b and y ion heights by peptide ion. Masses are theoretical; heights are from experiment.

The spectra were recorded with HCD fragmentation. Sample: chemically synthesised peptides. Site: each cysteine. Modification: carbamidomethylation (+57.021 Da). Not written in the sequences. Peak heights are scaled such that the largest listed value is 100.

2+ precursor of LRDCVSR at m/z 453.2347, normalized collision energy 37
175.119, 100% y1
262.151, 36% y2
361.219, 52% y3
545.250, 36% b4
644.318, 32% b5
731.350, 26% b6

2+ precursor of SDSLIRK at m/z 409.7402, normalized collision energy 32
147.113, 12% y1
203.066, 50% b2
265.195, 4% y4++
290.098, 13% b3
303.214, 17% y2
308.711, 28% y5++
366.224, 14% y6++
416.298, 58% y3
529.382, 34% y4
616.414, 100% y5
672.367, 3% b6
731.441, 19% y6

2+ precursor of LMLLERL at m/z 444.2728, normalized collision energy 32
132.102, 2% y1
245.132, 17% b2
288.203, 6% y2
358.216, 2% b3
417.246, 17% y3
530.330, 54% y4
643.414, 100% y5
774.454, 33% y6

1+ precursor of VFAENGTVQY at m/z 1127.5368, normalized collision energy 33
247.144, 100% b2
310.140, 65% y2
318.181, 81% b3
409.208, 21% y3
447.224, 59% b4
561.267, 35% b5
618.288, 21% b6
681.320, 12% y6
719.336, 34% b7
818.404, 15% b8
946.463, 12% b9

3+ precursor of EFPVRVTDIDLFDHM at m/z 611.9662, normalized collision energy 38
150.058, 6% y1
277.118, 10% b2
287.117, 100% y2
402.144, 38% y3
549.213, 38% y4
662.297, 28% y5
681.330, 8% y11++
730.864, 4% y12++
777.324, 34% y6
779.390, 42% y13++
890.408, 7% y7
944.484, 8% b8
1005.435, 4% y8
1106.482, 3% y9

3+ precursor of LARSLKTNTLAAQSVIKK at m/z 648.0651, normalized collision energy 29
147.113, 37% y1
185.128, 5% b2
275.208, 40% y2
335.224, 3% b6++
341.230, 6% b3
385.748, 7% b7++
388.292, 14% y3
428.262, 5% b4
442.769, 13% b8++
479.308, 14% y9++
487.360, 4% y4
493.293, 22% b9++
541.346, 44% b5
549.835, 27% b10++
574.392, 18% y5
585.354, 16% b11++
620.872, 8% b12++
637.377, 6% y12++
669.441, 32% b6
684.902, 9% b13++
702.451, 19% y6
728.418, 19% b14++
770.488, 8% b7
773.488, 54% y7
777.952, 20% b15++
834.494, 17% b16++
844.525, 100% y8
884.531, 6% b8
898.541, 5% b17++
957.609, 36% y9
985.579, 5% b9
1058.657, 12% y10
1098.663, 4% b10
1169.700, 3% b11

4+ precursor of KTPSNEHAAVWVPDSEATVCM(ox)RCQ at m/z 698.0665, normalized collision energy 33
147.076, 35% y1
230.150, 20% b2
307.107, 8% y2
385.641, 31% y5++
397.693, 14% b7++
433.212, 15% b8++
435.175, 15% y6++
463.208, 24% y3
468.730, 43% b9++
485.699, 7% y7++
518.265, 66% b10++
521.217, 4% y8++
540.599, 1% b15+++
610.244, 27% y4
611.304, 77% b11++
640.974, 3% b18+++
657.320, 4% b6
660.838, 100% b12++
709.365, 2% b13++
735.294, 6% y12++
766.878, 9% b14++
770.274, 91% y5
776.353, 2% b21+++
794.379, 3% b7
810.394, 8% b15++
865.416, 3% b8
869.343, 28% y6
874.916, 8% b16++
910.434, 5% b17++
936.453, 5% b9
960.958, 2% b18++
970.390, 22% y7
1035.522, 14% b10
1041.427, 8% y8
1221.601, 5% b11
1320.670, 3% b12

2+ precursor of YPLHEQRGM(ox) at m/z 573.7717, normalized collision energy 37
166.053, 4% y1
223.075, 3% y2
261.123, 42% b2
374.207, 7% b3
379.176, 6% y3
387.172, 100% y6++
443.714, 22% y7++
462.738, 1% b7++
492.240, 49% y8++
507.234, 28% y4
511.266, 7% b4
636.277, 65% y5
640.309, 3% b5
768.367, 2% b6
773.336, 72% y6
886.420, 38% y7
983.473, 10% y8

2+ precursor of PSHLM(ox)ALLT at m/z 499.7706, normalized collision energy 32
120.066, 42% y1
185.092, 1% b2
233.150, 22% y2
291.639, 30% b5++
322.151, 8% b3
327.157, 56% b6++
383.699, 5% b7++
435.235, 13% b4
582.270, 19% b5
653.308, 100% b6
766.392, 79% b7
879.476, 9% b8

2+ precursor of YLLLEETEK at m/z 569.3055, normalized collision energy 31
147.113, 7% y1
276.155, 1% y2
277.155, 44% b2
377.203, 12% y3
390.239, 5% b3
506.246, 10% y4
635.288, 25% y5
748.372, 49% y6
861.456, 100% y7
862.456, 19% b7
974.540, 12% y8

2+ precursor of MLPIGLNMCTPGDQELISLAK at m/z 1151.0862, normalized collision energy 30
147.113, 7% y1
218.150, 17% y2
245.132, 19% b2
331.234, 8% y3
342.185, 19% b3
418.266, 45% y4
455.269, 2% b4
512.290, 17% b5
531.350, 17% y5
625.374, 14% b6
644.434, 13% y6
739.417, 6% b7
773.477, 2% y7
901.535, 14% y8
1029.024, 47% y19++
1073.584, 8% y10
1085.566, 2% y20++
1131.536, 5% b10
1170.636, 100% y11
1271.684, 29% y12
1285.610, 2% b12
1431.715, 26% y13
1562.755, 15% y14
1676.798, 17% y15
1846.904, 6% y17

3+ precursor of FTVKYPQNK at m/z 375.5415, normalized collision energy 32
147.113, 9% y1
243.637, 3% y4++
249.123, 6% b2
261.156, 36% y2
389.214, 19% y3
438.751, 2% y7++
486.267, 100% y4
489.274, 3% y8++
639.350, 1% b5
649.330, 43% y5
777.425, 18% y6